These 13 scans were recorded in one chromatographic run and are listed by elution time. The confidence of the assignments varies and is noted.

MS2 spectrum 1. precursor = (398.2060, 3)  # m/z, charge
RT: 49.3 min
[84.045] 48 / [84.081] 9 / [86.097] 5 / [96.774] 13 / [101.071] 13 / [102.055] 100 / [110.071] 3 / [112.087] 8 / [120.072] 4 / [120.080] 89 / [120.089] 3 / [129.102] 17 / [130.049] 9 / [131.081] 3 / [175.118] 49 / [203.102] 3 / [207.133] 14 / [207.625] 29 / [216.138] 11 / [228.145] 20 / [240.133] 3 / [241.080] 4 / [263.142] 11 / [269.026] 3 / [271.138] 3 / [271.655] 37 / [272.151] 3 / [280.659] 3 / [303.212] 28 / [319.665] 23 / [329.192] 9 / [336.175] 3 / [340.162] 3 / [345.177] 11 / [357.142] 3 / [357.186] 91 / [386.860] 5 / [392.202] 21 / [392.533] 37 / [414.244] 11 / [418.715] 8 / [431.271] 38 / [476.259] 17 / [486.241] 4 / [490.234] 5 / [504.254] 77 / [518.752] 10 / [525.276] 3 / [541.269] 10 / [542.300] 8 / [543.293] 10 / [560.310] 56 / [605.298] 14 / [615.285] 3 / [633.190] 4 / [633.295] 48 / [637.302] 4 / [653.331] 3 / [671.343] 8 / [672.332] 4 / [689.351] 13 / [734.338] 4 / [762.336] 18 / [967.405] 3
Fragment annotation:
  175.12 y1
  303.21 y2
  431.27 y3
  216.14 y3++
  560.31 y4
  280.66 y4++
  689.35 y5
  345.18 y5++
  418.72 y6++
  518.75 y8++
  228.15 b2
  357.19 b3
  504.25 b4
  633.30 b5
  762.34 b6
  414.24 y3-NH3
  207.63 y3-NH3++
  542.30 y4-H2O
  271.66 y4-H2O++
  671.34 y5-H2O
  672.33 y5-NH3
  336.18 y5-H2O++
  340.16 b3-NH3
  486.24 b4-H2O
  615.29 b5-H2O
  329.19 a3
  476.26 a4
  605.30 a5
  734.34 a6
  392.20 prec-H2O+++
  392.53 prec-NH3+++
  84.05 E-H2O immonium
  84.08 K-NH3 immonium
  101.07 Q immonium
  102.06 E immonium
  112.09 R-NH3 immonium
  120.08 F immonium
Interpretation: RAEFEEQKR
Match probability: 99%

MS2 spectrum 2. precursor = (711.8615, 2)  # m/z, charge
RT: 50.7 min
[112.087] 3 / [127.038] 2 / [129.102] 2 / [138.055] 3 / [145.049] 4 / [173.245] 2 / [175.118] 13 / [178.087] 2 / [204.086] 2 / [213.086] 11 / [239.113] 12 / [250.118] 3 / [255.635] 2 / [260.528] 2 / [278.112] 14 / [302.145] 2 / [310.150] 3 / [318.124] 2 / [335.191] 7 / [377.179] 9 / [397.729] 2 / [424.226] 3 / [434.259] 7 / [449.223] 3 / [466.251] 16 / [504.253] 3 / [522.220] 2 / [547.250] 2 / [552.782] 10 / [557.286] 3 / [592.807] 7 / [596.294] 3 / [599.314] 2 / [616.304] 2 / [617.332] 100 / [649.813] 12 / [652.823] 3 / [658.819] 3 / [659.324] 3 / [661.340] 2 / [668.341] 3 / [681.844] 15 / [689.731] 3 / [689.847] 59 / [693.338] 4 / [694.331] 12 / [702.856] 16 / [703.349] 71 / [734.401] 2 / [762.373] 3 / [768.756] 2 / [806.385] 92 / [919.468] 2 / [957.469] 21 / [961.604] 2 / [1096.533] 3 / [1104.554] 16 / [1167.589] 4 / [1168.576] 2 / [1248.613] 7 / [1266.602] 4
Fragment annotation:
  175.12 y1
  504.25 y5
  617.33 y6
  957.47 y9
  557.29 y10++
  592.81 y11++
  661.34 y12++
  239.11 b2
  310.15 b3
  466.25 b4
  806.39 b7
  919.47 b8
  1104.55 b10
  552.78 b10++
  596.29 b11++
  1248.61 b12
  302.15 y3-NH3
  599.31 y6-H2O
  1096.53 y10-NH3
  1167.59 y11-NH3
  652.82 y12-NH3++
  449.22 b4-NH3
  702.86 prec-H2O++
  703.35 prec-NH3++
  112.09 R-NH3 immonium
Interpretation: THARPQDIGQSGR
Match probability: 99%

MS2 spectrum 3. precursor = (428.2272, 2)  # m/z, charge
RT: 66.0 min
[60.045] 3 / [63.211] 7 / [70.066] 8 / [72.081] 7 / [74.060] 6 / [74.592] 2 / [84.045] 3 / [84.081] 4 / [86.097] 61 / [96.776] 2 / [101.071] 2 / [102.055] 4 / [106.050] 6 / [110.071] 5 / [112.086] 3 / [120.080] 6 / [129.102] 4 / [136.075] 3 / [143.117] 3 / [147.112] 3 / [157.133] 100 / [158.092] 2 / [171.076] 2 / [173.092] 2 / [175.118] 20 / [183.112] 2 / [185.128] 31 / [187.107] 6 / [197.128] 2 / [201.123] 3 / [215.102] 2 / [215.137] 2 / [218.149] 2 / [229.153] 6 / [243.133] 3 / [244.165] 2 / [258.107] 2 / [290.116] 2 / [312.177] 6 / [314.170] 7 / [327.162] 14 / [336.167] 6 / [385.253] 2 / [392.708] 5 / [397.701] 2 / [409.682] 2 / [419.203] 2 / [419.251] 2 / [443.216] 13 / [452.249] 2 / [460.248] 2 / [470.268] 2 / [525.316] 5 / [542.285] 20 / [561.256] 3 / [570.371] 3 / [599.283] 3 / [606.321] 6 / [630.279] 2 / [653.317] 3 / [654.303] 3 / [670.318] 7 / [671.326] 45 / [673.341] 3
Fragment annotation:
  175.12 y1
  312.18 y2
  443.22 y3
  542.29 y4
  671.33 y5
  336.17 y5++
  392.71 y6++
  185.13 b2
  314.17 b3
  158.09 y1-NH3
  653.32 y5-H2O
  654.30 y5-NH3
  327.16 y5-H2O++
  157.13 a2
  215.14 internal IE-CO
  243.13 internal IE
  72.08 V immonium
  84.05 E-H2O immonium
  86.10 L/I immonium
  102.06 E immonium
  110.07 H immonium
  112.09 R-NH3 immonium
Interpretation: AIEVMHR
Match probability: 99%

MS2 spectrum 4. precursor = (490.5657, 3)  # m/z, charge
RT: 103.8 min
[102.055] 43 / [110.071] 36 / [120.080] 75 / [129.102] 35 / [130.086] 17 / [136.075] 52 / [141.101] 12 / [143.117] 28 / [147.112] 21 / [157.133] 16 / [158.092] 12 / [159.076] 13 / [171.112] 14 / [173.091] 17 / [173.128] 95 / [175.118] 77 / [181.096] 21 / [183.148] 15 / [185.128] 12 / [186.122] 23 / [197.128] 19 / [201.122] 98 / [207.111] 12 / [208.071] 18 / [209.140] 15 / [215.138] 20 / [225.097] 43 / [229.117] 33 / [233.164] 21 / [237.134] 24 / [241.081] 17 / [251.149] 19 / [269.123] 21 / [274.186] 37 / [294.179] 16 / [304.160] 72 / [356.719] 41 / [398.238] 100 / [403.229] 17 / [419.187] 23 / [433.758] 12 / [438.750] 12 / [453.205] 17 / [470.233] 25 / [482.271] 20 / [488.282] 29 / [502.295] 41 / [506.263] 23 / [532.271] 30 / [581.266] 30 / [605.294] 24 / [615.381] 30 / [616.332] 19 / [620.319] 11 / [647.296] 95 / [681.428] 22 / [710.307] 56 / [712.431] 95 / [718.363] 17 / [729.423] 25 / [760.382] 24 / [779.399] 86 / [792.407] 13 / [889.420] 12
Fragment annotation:
  175.12 y1
  304.16 y2
  419.19 y3
  532.27 y4
  647.30 y5
  760.38 y6
  889.42 y7
  237.13 b2
  453.21 b4
  581.27 b5
  710.31 b6
  158.09 y1-NH3
  209.14 a2
  102.06 E immonium
  110.07 H immonium
Interpretation: HVDTQEIDLDER
Match probability: 99%

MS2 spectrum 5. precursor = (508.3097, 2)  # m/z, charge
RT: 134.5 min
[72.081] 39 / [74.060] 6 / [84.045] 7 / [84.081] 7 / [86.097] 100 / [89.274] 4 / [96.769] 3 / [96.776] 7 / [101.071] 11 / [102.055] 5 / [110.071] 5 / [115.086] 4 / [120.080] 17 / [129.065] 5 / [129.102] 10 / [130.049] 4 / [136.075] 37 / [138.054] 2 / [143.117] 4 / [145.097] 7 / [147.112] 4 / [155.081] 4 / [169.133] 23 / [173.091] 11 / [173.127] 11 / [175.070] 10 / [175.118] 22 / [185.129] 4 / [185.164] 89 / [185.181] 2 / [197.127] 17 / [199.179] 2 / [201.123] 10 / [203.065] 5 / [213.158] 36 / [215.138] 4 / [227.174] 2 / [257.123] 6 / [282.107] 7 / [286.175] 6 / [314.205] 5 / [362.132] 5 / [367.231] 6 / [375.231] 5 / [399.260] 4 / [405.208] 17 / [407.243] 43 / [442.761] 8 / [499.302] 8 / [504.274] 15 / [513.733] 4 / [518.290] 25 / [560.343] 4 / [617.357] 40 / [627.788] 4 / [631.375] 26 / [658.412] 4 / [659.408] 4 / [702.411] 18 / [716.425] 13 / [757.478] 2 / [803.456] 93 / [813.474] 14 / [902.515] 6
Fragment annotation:
  175.12 y1
  405.21 y3
  518.29 y4
  631.38 y5
  702.41 y6
  803.46 y7
  213.16 b2
  314.21 b3
  442.76 y8-H2O++
  367.23 b4-H2O
  185.16 a2
  499.30 prec-H2O++
  145.10 internal TA-CO
  155.08 internal TA-H2O
  173.09 internal TA
  173.13 internal VT-CO
  185.13 internal AL
  197.13 internal IT-H2O
  199.18 internal LI-CO
  201.12 internal VT
  215.14 internal IT
  227.17 internal LI
  286.18 internal TAL
  399.26 internal TALI
  72.08 V immonium
  74.06 T immonium
  84.05 E-H2O immonium
  86.10 L/I immonium
  102.06 E immonium
Interpretation: LVTALITER
Match probability: 50%
Next best: LVTAIITER (prob. 50%)
Mass alone cannot separate the I and L versions.

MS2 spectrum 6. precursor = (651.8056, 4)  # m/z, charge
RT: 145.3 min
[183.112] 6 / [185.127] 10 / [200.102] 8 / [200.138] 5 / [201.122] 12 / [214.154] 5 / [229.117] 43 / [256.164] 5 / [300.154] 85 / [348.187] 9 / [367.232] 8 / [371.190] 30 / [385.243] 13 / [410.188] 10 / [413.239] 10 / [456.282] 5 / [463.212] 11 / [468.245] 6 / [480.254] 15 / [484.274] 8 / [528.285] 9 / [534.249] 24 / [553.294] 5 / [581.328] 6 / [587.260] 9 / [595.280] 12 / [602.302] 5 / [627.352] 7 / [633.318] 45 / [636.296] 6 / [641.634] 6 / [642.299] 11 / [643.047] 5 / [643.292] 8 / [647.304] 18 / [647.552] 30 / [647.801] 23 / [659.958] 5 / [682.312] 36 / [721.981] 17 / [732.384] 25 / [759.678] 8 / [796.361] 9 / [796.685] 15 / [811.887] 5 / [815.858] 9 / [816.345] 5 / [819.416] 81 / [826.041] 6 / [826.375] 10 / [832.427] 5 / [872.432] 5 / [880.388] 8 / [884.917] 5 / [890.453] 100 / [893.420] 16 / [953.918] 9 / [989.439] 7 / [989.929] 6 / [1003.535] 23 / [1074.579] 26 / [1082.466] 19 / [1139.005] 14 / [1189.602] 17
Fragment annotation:
  480.25 y4
  595.28 y5
  682.31 y6
  410.19 y7++
  815.86 y13++
  880.39 y14++
  587.26 y14+++
  953.92 y15++
  989.44 y16++
  659.96 y16+++
  1082.47 y18++
  721.98 y18+++
  1139.01 y19++
  759.68 y19+++
  826.04 y21+++
  200.14 b2
  627.35 b6
  811.89 b14++
  893.42 b15++
  641.63 b16+++
  183.11 b2-NH3
  884.92 b15-NH3++
  647.30 prec-H2O++++
  647.55 prec-NH3++++
  300.15 internal LGE
  371.19 internal LGEA
  647.80 prec-NH3++++ iso1
  826.38 y21+++ iso1
Interpretation: KAQLGEAFEFDRETYHSDGTFR
Match probability: 99%

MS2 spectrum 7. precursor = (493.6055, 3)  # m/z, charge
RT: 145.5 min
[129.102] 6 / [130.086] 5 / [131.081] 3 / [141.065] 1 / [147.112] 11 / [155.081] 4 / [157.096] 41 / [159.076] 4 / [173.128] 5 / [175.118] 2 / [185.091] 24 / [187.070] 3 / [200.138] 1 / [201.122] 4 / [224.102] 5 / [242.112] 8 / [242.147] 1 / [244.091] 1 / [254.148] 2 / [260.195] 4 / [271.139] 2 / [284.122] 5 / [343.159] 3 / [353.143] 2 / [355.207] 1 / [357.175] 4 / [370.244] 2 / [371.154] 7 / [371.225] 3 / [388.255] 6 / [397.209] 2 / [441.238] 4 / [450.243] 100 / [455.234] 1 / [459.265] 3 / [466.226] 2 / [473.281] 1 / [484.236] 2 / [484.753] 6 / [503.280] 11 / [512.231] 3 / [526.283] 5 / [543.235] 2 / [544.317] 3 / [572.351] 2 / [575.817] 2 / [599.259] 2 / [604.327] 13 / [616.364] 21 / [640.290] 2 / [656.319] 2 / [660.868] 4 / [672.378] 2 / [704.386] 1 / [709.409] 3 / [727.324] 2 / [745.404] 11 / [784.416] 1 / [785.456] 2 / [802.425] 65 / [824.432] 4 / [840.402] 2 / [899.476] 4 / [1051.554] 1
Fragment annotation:
  175.12 y1
  459.27 y4
  572.35 y5
  709.41 y6
  355.21 y6++
  824.43 y7
  1051.55 y9
  526.28 y9++
  575.82 y10++
  604.33 y11++
  660.87 y12++
  704.39 y13++
  159.08 b2
  141.07 b2-H2O
  254.15 b3-H2O
  131.08 a2
Interpretation: ASLGVNIDHIANVR
Match probability: 90%

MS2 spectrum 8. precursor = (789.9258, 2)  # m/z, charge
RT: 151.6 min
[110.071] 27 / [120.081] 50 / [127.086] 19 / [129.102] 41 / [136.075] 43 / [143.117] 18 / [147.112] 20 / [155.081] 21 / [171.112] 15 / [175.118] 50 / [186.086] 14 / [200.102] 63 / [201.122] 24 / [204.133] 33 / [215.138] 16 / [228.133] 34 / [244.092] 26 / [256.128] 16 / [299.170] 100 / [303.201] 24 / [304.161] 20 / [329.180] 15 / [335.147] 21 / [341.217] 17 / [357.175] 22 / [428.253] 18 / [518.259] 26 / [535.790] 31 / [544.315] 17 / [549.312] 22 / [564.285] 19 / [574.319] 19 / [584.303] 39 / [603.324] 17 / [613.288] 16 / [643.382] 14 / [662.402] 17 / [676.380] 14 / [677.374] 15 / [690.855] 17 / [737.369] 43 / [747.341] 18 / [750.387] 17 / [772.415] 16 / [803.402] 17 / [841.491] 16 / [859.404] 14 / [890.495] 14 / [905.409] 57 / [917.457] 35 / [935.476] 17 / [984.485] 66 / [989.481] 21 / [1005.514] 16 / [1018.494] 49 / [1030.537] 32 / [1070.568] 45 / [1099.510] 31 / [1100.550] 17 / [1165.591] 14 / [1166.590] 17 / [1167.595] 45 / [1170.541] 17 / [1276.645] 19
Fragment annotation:
  147.11 y1
  204.13 y2
  303.20 y3
  574.32 y6
  917.46 y9
  1030.54 y10
  1167.60 y11
  584.30 y11++
  200.10 b2
  299.17 b3
  549.31 b5
  662.40 b6
  1276.65 b12
  129.10 y1-H2O
  341.22 internal QVI
  357.18 internal AEVG
  110.07 H immonium
Interpretation: AQVIHIDIDAAEVGK
Match probability: 99%

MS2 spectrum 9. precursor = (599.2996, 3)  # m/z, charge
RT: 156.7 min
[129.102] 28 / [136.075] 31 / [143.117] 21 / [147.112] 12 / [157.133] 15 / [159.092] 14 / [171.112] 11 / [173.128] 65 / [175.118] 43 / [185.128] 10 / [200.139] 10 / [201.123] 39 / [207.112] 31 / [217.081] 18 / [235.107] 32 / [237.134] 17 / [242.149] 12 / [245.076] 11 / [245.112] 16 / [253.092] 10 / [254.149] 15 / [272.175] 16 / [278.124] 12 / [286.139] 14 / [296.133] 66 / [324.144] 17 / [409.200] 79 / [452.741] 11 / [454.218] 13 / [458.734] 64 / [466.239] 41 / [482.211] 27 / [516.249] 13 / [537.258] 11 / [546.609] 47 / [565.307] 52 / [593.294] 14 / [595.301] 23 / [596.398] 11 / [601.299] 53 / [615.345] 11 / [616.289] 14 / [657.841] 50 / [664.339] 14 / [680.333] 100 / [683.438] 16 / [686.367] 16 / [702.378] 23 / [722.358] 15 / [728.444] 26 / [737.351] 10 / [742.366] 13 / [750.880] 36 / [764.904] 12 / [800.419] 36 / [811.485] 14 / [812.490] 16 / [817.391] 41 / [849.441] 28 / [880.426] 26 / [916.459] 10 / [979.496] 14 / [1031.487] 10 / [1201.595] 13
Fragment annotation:
  175.12 y1
  466.24 y4
  565.31 y5
  680.33 y6
  817.39 y7
  409.20 y7++
  916.46 y8
  458.73 y8++
  1031.49 y9
  516.25 y9++
  1201.60 y11
  601.30 y11++
  657.84 y12++
  750.88 y13++
  546.61 y14+++
  296.13 b3
  482.21 b4
  595.30 b5
  880.43 b8
  979.50 b9
  616.29 b11++
  742.37 y13-NH3++
  278.12 b3-H2O
  454.22 a4
  593.29 prec-H2O+++
  143.12 internal LG-CO
  171.11 internal LG
  207.11 internal AY-CO
  235.11 internal AY
  237.13 internal VH
  253.09 internal HD
  286.14 internal GLD
  324.14 internal HW
  136.08 Y immonium
  159.09 W immonium
Interpretation: TGHWLGLDVHDVGAYR
Match probability: 99%

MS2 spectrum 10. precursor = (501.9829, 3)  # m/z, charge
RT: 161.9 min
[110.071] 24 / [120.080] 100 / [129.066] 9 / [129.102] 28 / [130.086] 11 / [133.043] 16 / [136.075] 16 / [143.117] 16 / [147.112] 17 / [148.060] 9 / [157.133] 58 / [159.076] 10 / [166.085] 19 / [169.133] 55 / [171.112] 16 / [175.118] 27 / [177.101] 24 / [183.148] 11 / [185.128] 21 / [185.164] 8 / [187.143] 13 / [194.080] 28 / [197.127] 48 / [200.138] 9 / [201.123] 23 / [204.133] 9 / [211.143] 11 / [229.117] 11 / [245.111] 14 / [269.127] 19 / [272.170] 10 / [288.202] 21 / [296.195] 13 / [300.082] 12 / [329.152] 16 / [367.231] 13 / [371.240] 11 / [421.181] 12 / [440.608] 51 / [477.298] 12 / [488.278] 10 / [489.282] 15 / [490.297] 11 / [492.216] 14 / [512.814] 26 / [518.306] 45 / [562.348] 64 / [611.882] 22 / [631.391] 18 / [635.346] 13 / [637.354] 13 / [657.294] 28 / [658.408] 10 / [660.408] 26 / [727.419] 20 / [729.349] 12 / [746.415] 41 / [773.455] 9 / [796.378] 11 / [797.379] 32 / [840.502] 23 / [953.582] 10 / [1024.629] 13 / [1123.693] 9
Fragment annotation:
  147.11 y1
  204.13 y2
  727.42 y7
  840.50 y8
  953.58 y9
  477.30 y9++
  1024.63 y10
  512.81 y10++
  1123.69 y11
  562.35 y11++
  611.88 y12++
  660.41 y13++
  440.61 y13+++
  185.13 b2
  129.10 y1-H2O
  130.09 y1-NH3
  157.13 a2
  296.20 internal PVV
  367.23 internal PVVA
Interpretation: ALPVVAIIGRPNVGK
Match probability: 99%

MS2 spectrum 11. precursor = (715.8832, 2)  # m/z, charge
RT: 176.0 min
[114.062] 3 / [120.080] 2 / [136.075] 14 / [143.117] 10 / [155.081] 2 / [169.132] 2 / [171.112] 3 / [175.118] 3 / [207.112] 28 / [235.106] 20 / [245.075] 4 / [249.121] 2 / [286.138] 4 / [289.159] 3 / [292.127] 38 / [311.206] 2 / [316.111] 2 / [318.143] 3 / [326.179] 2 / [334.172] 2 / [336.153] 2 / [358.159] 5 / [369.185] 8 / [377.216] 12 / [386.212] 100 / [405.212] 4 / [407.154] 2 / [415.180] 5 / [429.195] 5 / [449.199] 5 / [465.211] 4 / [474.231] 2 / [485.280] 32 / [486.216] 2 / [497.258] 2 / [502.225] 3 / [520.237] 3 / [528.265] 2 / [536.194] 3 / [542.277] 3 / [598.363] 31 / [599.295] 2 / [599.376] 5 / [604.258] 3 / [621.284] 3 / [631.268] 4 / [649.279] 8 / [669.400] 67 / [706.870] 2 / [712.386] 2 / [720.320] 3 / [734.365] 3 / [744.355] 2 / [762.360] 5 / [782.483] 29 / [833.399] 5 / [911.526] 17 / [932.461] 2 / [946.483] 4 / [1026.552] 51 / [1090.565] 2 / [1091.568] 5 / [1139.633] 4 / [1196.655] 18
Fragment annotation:
  175.12 y1
  289.16 y3
  386.21 y4
  485.28 y5
  598.36 y6
  669.40 y7
  782.48 y8
  911.53 y9
  1026.55 y10
  1139.63 y11
  1196.66 y12
  235.11 b2
  292.13 b3
  405.21 b4
  520.24 b5
  649.28 b6
  762.36 b7
  833.40 b8
  946.48 b9
  369.19 y4-NH3
  502.23 b5-H2O
  631.27 b6-H2O
  744.36 b7-H2O
  207.11 a2
  377.22 a4
  621.28 a6
  734.37 a7
  706.87 prec-H2O++
  143.12 internal GI-CO
  155.08 internal PG
  171.11 internal GI
  245.08 internal DE
  286.14 internal GID
  334.17 internal YGI
  358.16 internal IDE
  415.18 internal GIDE
  429.20 internal DEIA
  449.20 internal YGID
  136.08 Y immonium
Interpretation: AYGIDEIALVPGGR
Match probability: 99%

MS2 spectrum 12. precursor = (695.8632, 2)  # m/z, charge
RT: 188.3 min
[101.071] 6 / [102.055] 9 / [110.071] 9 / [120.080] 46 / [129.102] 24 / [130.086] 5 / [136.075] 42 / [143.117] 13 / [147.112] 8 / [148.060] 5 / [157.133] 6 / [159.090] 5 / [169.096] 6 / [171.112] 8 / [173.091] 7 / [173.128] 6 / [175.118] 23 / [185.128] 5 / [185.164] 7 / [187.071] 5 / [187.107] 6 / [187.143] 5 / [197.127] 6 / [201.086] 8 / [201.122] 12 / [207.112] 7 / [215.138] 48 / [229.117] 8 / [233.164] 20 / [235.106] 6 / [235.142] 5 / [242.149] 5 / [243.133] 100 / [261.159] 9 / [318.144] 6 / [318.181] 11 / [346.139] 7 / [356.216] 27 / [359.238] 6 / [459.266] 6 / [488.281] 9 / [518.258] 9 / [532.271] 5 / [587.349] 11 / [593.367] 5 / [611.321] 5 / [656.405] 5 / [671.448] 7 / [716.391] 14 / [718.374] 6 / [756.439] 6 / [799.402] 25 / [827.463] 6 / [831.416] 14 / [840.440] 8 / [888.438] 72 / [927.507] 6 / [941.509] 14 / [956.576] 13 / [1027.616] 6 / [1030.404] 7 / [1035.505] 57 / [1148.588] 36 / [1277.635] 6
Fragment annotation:
  175.12 y1
  359.24 y3
  488.28 y4
  587.35 y5
  716.39 y6
  831.42 y7
  888.44 y8
  1035.51 y9
  518.26 y9++
  1148.59 y10
  1277.64 y11
  243.13 b2
  356.22 b3
  215.14 a2
  157.13 internal AI-CO
  173.09 internal EA-CO
  185.13 internal AI
  201.09 internal EA
  201.12 internal EV-CO
  229.12 internal EV
  233.16 internal LF-CO
  261.16 internal LF
  318.18 internal LFG
  102.06 E immonium
  120.08 F immonium
Interpretation: IELFGDEVEAIR
Match probability: 99%

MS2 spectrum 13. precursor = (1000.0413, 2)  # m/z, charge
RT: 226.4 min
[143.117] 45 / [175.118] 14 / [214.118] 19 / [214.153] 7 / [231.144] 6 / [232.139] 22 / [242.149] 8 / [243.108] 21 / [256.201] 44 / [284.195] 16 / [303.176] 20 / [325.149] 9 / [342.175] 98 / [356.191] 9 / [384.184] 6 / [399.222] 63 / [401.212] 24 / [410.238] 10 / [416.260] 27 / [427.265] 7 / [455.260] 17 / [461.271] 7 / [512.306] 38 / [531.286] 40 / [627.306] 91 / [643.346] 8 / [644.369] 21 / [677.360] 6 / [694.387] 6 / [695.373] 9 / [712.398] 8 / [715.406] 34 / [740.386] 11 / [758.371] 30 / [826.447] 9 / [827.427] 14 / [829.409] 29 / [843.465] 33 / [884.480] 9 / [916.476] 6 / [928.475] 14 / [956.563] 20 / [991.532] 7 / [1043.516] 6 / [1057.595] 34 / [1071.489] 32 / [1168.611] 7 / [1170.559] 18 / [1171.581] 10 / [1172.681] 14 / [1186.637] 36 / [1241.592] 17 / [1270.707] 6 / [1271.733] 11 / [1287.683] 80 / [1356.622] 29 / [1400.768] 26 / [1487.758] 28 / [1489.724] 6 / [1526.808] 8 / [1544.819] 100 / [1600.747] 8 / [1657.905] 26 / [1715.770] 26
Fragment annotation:
  175.12 y1
  232.14 y2
  303.18 y3
  416.26 y4
  531.29 y5
  644.37 y6
  715.41 y7
  843.47 y8
  1057.60 y10
  1186.64 y11
  1287.68 y12
  1400.77 y13
  1544.82 y15
  1657.91 y16
  214.12 b2
  342.18 b3
  455.26 b4
  712.40 b7
  1526.81 y15-H2O
  884.48 y17-H2O++
  325.15 b3-NH3
  694.39 b7-H2O
  695.37 b7-NH3
  427.27 a4
  991.53 prec-NH3++
  214.15 internal QI-CO
  242.15 internal QI
  243.11 internal NQ
  356.19 internal NQI
Interpretation: VNQIGSLTETLQAIDLAGR
Match probability: 99%

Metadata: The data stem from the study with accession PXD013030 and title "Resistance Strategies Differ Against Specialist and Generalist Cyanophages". Recorded for this sample: organism: Synechococcus; treatment: cyanophage infection. Proteins were digested with trypsin. Instrument: Q Exactive, HCD.